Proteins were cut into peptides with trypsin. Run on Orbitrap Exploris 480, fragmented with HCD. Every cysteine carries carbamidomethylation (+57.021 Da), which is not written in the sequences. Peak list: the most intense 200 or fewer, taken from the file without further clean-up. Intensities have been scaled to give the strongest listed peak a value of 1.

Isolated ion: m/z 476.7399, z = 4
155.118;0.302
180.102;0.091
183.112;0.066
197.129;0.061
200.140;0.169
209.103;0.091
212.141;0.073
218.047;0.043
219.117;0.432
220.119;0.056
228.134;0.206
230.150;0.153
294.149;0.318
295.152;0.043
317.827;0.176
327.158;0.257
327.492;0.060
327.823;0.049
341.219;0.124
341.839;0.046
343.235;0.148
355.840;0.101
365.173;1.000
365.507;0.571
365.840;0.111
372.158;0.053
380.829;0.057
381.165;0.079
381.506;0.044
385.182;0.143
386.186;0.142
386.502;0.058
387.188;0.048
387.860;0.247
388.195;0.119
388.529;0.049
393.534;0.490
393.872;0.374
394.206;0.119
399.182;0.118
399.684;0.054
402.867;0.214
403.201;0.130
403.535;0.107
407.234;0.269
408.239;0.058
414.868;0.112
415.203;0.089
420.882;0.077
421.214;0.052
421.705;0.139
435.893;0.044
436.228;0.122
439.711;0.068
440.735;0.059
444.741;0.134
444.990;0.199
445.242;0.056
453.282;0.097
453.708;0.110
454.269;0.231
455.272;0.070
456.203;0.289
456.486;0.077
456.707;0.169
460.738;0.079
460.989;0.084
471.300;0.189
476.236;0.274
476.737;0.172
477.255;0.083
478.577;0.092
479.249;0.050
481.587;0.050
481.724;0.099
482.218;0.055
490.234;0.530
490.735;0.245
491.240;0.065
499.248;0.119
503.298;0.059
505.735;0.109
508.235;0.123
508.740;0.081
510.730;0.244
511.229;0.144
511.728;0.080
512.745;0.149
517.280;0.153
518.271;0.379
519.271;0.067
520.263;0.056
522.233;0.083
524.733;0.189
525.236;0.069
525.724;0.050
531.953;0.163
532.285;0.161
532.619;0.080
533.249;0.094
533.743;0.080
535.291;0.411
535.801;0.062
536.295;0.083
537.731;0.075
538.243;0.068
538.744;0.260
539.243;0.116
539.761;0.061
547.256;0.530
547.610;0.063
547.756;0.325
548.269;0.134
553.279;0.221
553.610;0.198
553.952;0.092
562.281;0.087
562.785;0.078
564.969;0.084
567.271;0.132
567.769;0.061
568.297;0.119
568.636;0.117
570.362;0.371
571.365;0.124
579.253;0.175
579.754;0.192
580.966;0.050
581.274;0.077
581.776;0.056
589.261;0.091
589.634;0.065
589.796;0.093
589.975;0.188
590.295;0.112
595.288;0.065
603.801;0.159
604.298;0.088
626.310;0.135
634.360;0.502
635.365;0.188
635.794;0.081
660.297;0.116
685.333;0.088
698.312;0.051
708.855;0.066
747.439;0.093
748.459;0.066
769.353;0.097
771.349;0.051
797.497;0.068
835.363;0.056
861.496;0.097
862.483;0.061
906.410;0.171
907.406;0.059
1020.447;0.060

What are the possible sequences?
M[+15.9949]VTDRTDAHNIVQIM[+15.9949]K - confident

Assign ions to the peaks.
- 294.149: y2
- 407.234: y3
- 535.291: y4
- 634.360: y5
- 747.439: y6
- 861.496: y7
- 553.279: y14 3+
- 835.363: b7
- 906.410: b8
- 453.708: b8 2+
- 522.233: b9 2+
- 579.253: b10 2+
- 386.502: b10 3+
- 635.794: b11 2+
- 685.333: b12 2+
- 230.150: y2-CH4SO
- 343.235: y3-CH4SO
- 517.280: y4-H2O
- 518.271: y4-NH3
- 570.362: y5-CH4SO
- 183.112: b2-CH4SO
- 219.117: a2
- 460.738: parent-CH4SO 4+
- 476.737: parent 4+
- 341.219: int IVQ
- 436.228: int AHNI
- 220.119: a2 iso1
- 295.152: y2 iso1
- 408.239: y3 iso1
- 460.989: parent-CH4SO 4+ iso1
- 519.271: y4-NH3 iso1
- 536.295: y4 iso1
- 553.610: y14 3+ iso1
- 571.365: y5-CH4SO iso1
- 579.754: b10 2+ iso1
- 635.365: y5 iso1
- 907.406: b8 iso1

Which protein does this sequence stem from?
Vitellogenin domain-containing protein (RvY_01091-1, A0A1D1UL60, Ramazzottius varieornatus), residues 665 to 680.

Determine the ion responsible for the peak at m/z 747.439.
The signal at m/z 747.439 corresponds to y6, namely the last 6 residues (IVQIMK), charge 1+.

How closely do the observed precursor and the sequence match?
By calculation the m/z is 476.7396, which means an error of +0.7 ppm.